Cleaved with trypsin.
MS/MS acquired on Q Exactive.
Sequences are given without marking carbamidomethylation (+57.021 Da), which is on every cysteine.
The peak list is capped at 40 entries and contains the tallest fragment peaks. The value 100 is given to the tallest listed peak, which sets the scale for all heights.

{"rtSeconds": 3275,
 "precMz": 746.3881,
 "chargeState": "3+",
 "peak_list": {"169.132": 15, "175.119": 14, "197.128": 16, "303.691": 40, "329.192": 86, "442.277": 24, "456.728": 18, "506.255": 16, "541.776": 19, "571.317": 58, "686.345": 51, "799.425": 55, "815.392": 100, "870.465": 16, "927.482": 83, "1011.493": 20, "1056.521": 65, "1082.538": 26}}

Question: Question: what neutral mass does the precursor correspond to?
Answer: 2236.142 Da = 3 × (m/z − 1.00728).

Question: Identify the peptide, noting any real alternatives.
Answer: PVVFDAADPVAVEGALDELPGR
Estimated confidence: confident

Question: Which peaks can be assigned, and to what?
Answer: 815.392: b8+, 329.192: y3+, 927.482: y9+, 1056.521: y10+, 571.317: y5+, 799.425: y7+, 686.345: y6+, 1082.538: b11+, 442.277: y4+, 870.465: y8+, 197.128: b2+, 169.132: a2+, 175.119: y1+